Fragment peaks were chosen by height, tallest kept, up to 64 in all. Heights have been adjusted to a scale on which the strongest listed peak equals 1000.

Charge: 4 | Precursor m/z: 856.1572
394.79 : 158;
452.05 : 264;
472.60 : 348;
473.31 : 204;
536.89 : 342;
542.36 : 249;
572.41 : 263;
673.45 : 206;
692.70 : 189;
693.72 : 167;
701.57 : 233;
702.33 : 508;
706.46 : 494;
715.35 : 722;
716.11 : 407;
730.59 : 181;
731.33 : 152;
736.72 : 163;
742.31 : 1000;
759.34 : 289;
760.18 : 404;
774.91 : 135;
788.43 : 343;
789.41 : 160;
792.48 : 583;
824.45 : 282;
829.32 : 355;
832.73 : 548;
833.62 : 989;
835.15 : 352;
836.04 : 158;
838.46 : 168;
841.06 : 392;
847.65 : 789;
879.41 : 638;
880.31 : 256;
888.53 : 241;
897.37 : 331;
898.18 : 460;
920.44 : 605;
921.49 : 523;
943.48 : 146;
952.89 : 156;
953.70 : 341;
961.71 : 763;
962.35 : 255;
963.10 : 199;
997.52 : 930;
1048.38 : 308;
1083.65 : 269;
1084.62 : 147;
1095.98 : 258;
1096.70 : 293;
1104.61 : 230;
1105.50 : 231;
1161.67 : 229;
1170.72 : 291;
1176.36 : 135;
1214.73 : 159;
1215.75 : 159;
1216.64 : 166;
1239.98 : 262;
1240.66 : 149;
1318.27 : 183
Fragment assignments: 961.71: y16^2, 879.41: b14^2, 920.44: b7, 832.73: y14^2, 788.43: y5, 536.89: y8^2, 897.37: y15^2, 759.34: y13^2, 1083.65: b8, 572.41: y9^2, 1239.98: b22^2, 888.53: y15-H2O^2, 1104.61: y19^2, 673.45: y11^2 or y4-H2O, 789.41: y5+i, 1214.73: b9, 394.79: y5^2, 1240.66: y10-H2O, 1084.62: b8+i
Potential peptides: {"[TMT6plex]-NGADFSVYMNTAQEFDGSDAGARPDEAK[TMT6plex]": "90%"}
PTMs: a TMT 6/10/11-plex tag on the N-terminus and a TMT 6/10/11-plex tag on K28; Molecular formula: C140[13C]8H223N37[15N]2O52S; Calculated monoisotopic mass: 3420.5934 Da; Matched intensity: 28%; Bonds covered: 11 of 27; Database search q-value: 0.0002; Observed mass: 3420.600 Da; Residues the ladder does not order: N1-V7, N10-A12, D16-D19, G21-A22, P24-K28

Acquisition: Organism: Paratrimastix pyriformis. Digestion protease: trypsin. How were the spectra acquired? On Orbitrap Fusion, using CID. Low-resolution MS/MS; allow 0.5 m/z on fragment masses.